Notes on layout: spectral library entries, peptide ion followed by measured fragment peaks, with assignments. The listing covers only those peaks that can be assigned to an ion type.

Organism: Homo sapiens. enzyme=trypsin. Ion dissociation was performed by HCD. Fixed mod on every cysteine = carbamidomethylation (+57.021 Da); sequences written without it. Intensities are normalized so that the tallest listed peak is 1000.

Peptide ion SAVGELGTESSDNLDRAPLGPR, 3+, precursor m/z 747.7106
- 102.056[37] [E immonium]
- 129.103[37] [VG-CO internal]
- 131.082[128] [a2]
- 157.097[39] [VG internal]
- 159.077[226] [b2]
- 175.119[46] [y1]
- 187.072[46] [GE internal]
- 240.134[39] [b3-H2O]
- 258.145[80] [b3]
- 286.140[103] [VGE internal]
- 300.156[35] [GEL internal]
- 416.214[40] [a5]
- 426.198[51] [b5-H2O]
- 444.209[85] [b5]
- 554.815[103] [y10++]
- 557.293[36] [b6]
- 655.846[39] [y12++]
- 699.361[141] [y13++]
- 741.708[45] [precursor-H2O+++]
- 742.041[69] [precursor-NH3+++]
- 763.883[91] [y14++]
- 766.472[41] [y7]
- 814.407[211] [y15++]
- 833.910[58] [y16-H2O++]
- 834.415[80] [y16-H2O++ isotope]
- 842.917[1000] [y16++]
- 864.468[39] [y8-NH3]
- 890.456[61] [y17-H2O++]
- 899.460[463] [y17++]
- 963.982[99] [y18++]
- 964.482[148] [y18++ isotope]
- 983.485[48] [y19-H2O++]
- 983.985[97] [y19-NH3++]
- 992.492[744] [y19++]
- 1042.026[141] [y20++]
Certainty: confident

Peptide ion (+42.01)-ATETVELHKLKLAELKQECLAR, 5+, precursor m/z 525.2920
- 101.071[351] [Q immonium]
- 102.055[526] [E immonium]
- 110.072[1000] [H immonium]
- 114.055[273] [b1]
- 175.119[668] [y1]
- 187.107[215] [a2]
- 197.092[206] [b2-H2O]
- 215.103[174] [b2]
- 246.155[267] [y2]
- 326.135[207] [b3-H2O]
- 359.239[201] [y3]
- 452.737[205] [y7++]
- 509.280[334] [y8++]
- 519.272[356] [y4]
- 609.317[287] [y10++]
- 613.019[193] [y15+++]
- 648.312[528] [y5]
- 693.727[173] [y17+++]
- 729.912[184] [y12++]
- 759.338[182] [y6-NH3]
- 776.369[807] [y6]
- 904.466[314] [y7]
Certainty: confident